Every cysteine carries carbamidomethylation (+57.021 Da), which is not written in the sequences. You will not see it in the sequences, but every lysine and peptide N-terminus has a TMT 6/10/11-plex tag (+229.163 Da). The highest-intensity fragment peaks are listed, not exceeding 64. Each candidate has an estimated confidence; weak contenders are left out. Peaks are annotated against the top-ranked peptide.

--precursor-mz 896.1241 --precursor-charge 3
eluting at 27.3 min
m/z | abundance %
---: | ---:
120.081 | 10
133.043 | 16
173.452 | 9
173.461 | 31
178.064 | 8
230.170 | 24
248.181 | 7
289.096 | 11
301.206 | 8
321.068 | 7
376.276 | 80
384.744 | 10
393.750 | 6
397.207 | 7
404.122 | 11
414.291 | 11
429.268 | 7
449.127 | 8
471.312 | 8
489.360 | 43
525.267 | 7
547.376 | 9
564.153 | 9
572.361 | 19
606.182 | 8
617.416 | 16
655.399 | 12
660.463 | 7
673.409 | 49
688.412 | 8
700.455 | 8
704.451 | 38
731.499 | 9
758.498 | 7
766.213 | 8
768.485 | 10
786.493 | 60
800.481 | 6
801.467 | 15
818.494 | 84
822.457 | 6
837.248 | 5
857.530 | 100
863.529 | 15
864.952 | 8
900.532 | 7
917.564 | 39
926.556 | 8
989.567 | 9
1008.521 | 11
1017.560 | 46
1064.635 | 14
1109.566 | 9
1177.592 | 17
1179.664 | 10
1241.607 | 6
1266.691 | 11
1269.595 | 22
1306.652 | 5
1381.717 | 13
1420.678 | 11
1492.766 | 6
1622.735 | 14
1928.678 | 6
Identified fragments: 376.276 [y(1)] | 489.360 [y(2)] | 617.416 [y(3)] | 704.451 [y(4)] | 818.494 [y(5)] | 917.564 [y(6)] | 1064.635 [y(7)] | 1179.664 [y(8)] | 1266.691 [y(9)] | 1381.717 [y(10)] | 301.206 [b(1)] | 414.291 [b(2)] | 471.312 [b(3)] | 572.361 [b(4)] | 673.409 [b(5)] | 786.493 [b(6)] | 857.530 [b(7)] | 1017.560 [b(8)] | 1177.592 [b(9)] | 1420.678 [b(11)] | 1622.735 [b(13)] | 800.481 [y(5)-H2O] | 801.467 [y(5)-NH3] | 900.532 [y(6)-NH3] | 655.399 [b(5)-H2O] | 768.485 [b(6)-H2O] | 758.498 [a(6)] | 989.567 [a(8)] | 289.096 [int(CQ)] | 321.068 [int(CC)] | 404.122 [int(CQD)] | 449.127 [int(CCQ)] | 564.153 [int(CCQD)] | 120.081 [imm(F)] | 133.043 [imm(C(cam))] | 230.170 [tag ion]
Candidate: ALGTTLACCQDSDFVNSQIK (confidence 0.99)
Formula: C108[13C]8H190N28[15N]2O38S2
Calculated monoisotopic mass: 2685.3508 Da
Error: -0.1 ppm
Intensity explained: 77%
Cleavages seen: 19 of 19
Protein match: Maestro heat-like repeat-containing protein family member 2B (MROH2B, Q7Z745)
Species: Homo sapiens
Measured neutral mass: 2685.350 Da

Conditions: The sample comes from Homo sapiens. Conditions of this sample: material: sperm from semen; clinical group: normal. Cleaved with trypsin. Data were collected with HCD fragmentation on Orbitrap Fusion.